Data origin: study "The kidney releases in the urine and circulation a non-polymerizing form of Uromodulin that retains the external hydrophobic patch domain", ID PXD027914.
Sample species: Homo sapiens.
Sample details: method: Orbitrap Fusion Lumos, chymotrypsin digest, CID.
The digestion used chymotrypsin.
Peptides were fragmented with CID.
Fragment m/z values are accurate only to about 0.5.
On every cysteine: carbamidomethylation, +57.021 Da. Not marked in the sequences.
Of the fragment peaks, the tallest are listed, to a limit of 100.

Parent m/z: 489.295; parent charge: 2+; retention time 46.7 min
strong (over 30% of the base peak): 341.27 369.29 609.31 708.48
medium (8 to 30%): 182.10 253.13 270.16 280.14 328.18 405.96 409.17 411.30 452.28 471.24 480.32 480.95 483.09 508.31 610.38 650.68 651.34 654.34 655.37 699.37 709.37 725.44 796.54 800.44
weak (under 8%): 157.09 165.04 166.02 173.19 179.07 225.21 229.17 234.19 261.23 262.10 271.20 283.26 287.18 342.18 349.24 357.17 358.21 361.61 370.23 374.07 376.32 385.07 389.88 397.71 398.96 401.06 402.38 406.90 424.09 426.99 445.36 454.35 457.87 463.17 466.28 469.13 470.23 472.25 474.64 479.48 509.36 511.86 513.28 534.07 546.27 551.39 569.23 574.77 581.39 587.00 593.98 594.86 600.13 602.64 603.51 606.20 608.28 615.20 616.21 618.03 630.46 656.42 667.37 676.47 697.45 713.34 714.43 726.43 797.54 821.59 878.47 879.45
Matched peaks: y1 at 182.10; y2 at 253.13; y3 at 409.17; y4 at 508.31; y5 at 609.31; y6 at 708.48; y7 at 821.59; y7^2+ at 411.30; y8 at 878.47; b2 at 157.09; b3 at 270.16; b4 at 369.29; b5 at 470.23; b7 at 725.44; b8 at 796.54; b5-18 at 452.28; b6-18 at 551.39; a4 at 341.27; parent-18^2+ at 480.32; b4 isotope at 370.23; y4 isotope at 509.36; y5 isotope at 610.38; y6 isotope at 709.37; b7 isotope at 726.43; b8 isotope at 797.54
Sequence: VGLVTVRAY
Reliability: confident, 99%
PTMs: none
Explained intensity: 52%
Bonds covered: 8 of 8
Organism: Homo sapiens
Neutral mass: 976.575 Da
Stretches of unproven order: none